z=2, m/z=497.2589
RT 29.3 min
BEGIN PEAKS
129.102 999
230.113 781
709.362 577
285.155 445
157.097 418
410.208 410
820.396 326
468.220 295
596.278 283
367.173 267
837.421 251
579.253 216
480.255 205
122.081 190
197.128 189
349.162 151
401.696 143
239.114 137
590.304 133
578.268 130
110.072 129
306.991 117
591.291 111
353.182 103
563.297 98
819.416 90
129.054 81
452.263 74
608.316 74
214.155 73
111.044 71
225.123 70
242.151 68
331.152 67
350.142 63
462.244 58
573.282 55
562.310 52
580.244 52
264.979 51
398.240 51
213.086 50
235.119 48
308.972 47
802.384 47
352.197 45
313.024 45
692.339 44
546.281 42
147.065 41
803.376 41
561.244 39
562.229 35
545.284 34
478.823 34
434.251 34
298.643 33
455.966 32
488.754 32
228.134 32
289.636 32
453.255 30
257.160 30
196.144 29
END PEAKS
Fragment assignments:
230.113,y2 +PN
367.173,y3 +H
468.220,y4 +T
596.278,y5 +Q
298.643,y5^2+
709.362,y6 +L
837.421,y7 +Q
157.097,b2 +GV
285.155,b3 +Q
398.240,b4 +L
213.086,y2-17
349.162,y3-18
350.142,y3-17
578.268,y5-18
579.253,y5-17
289.636,y5-18^2+
692.339,y6-17
819.416,y7-18
820.396,y7-17
410.208,y7-18^2+
129.102,a2
257.160,a3
214.155,internal QL-28
228.134,internal VQ
235.119,internal HP
239.114,internal TH
242.151,internal QL
480.255,internal LQTH
110.072,Imm-H
Match: GVQLQTHPN - very high
Mods: none
Molecular formula: C42H68N14O14
Matched intensity: 73%

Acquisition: The origin of the sample is Homo sapiens. Spectra were acquired by HCD fragmentation.